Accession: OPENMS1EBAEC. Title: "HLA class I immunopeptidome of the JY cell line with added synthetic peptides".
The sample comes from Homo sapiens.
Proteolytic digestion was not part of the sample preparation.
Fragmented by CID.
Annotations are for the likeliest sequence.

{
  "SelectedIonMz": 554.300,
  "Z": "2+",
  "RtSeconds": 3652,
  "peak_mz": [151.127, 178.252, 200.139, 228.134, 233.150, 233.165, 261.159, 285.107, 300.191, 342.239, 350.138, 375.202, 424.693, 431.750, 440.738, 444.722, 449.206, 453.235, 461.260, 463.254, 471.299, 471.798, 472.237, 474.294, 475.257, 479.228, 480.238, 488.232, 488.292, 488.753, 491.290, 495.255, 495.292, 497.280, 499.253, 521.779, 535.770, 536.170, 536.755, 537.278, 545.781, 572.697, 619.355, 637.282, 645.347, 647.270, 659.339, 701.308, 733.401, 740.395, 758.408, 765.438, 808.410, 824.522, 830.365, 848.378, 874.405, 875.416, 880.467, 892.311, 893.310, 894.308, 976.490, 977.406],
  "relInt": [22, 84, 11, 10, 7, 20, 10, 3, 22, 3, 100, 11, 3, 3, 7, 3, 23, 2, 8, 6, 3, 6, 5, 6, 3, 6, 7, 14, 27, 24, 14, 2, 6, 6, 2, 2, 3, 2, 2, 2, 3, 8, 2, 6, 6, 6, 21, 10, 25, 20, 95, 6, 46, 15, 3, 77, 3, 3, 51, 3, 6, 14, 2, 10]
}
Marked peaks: 300.191 [y3 +PAL]; 463.254 [y4 +Y]; 619.355 [y5 +R]; 733.401 [y6 +N]; 880.467 [y7 +F]; 440.738 [y7^2]; 497.280 [y8^2 +L]; 228.134 [b2 +NL]; 375.202 [b3 +F]; 645.347 [b5 +NR]; 808.410 [b6 +Y]; 453.235 [b7^2 +P]; 976.490 [b8 +A]; 488.753 [b8^2]; 444.722 [b7-17^2]; 480.238 [b8-17^2]; 200.139 [a2]; 545.781 [p-17^2]
Peptide call: NLFNRYPAL
Assignment confidence: 0.99
Formula: C52H78N14O13
Calculated mass: 1106.5873 Da
Intensity explained: 26%
Bonds covered: 8 of 8
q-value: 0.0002
Protein match: Plastin-2 (LCP1, P13796)
Residues: 369-377
Organism: Homo sapiens
Observed mass: 1106.585 Da
Stretches of unproven order: none